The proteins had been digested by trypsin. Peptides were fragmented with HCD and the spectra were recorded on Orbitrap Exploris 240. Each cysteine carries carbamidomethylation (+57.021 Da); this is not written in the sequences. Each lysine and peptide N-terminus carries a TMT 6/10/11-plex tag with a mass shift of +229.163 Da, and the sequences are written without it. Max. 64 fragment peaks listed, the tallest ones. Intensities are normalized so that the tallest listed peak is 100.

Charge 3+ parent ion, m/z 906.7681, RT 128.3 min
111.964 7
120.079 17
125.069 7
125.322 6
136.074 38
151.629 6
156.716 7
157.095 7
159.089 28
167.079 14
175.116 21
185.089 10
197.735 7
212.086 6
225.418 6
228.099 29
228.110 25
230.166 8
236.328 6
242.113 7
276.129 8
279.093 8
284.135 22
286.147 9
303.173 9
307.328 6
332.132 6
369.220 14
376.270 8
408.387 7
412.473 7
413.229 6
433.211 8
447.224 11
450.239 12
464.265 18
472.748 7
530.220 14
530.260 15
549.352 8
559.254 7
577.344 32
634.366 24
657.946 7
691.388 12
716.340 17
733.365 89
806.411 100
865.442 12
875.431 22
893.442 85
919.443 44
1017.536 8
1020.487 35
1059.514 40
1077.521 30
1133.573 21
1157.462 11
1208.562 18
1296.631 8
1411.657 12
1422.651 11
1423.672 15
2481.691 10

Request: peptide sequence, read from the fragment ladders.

With m/z 906.7681 and charge 3+, the precursor has a neutral mass of 2717.282 Da.

Reading from the C-terminal end, the y series starts at water plus a proton (19.018):
y1 175.116: +156.098 = R
y2 303.173: +128.057 = Q
y3 450.239: +147.066 = F
y5 733.365: +283.126 = tentatively P + W, order unknown
y6 919.443: +186.078 = W
y7 1020.487: +101.044 = T
y8 1133.573: +113.086 = L/I
y9 1296.631: +163.058 = Y
y10 1411.657: +115.026 = D
From the last y ion to the whole peptide (MH+): 1306.63 = a gap that this step does not resolve

b series, N-terminal residue first, counted from a proton (1.007):
b2 464.265: +463.258 = tentatively A + Y, or F + S, or H + P, after taking off the terminal +229.16, order unknown
b3 577.344: +113.079 = L/I
b4 634.366: +57.022 = G
b5 691.388: +57.022 = G
b6 806.411: +115.023 = D
b7 893.442: +87.031 = S
b9 1077.521: +184.079 = tentatively P + S, order unknown
b10 1208.562: +131.041 = M
b12 1422.651: +214.089 = tentatively D + V, order unknown

Joining the ladders at b 1208.562 and y 1411.657: 99.08 = V

Result: {463.258}LGGDS{184.079}MVDYLTW{283.126}FQR, incomplete where a mass is shown. Each L may be isoleucine.

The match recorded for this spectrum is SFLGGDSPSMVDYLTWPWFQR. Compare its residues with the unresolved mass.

Gap 463.258 -> (tmt)-SF (463.263)
Gap 184.079 -> PS (184.085)
Gap 283.126 -> PW (283.132)
The peptide's calculated mass is 2717.315 Da.

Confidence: confident
Peaks accounted for:
806.41 → b6
733.37 → y5
893.44 → b7
919.44 → y6
1059.51 → b9-18
136.07 → imm. Y
1020.49 → y7
577.34 → b3
1077.52 → b9
159.09 → imm. W
634.37 → b4
875.43 → b7-18
284.14 → WP internal
175.12 → y1
1133.57 → y8
1208.56 → b10
464.27 → b2
716.34 → y5-17
120.08 → imm. F
530.22 → PSMVD internal
167.08 → SP-18 internal
450.24 → y3
865.44 → a7
1411.66 → y10
691.39 → b5
1422.65 → b12
185.09 → SP internal
286.15 → y2-17
303.17 → y2
230.17 → tag ion
549.35 → a3
1296.63 → y9
279.09 → DY internal
276.13 → FQ internal
433.21 → y3-17
157.10 → SP-28 internal
559.25 → PWFQ internal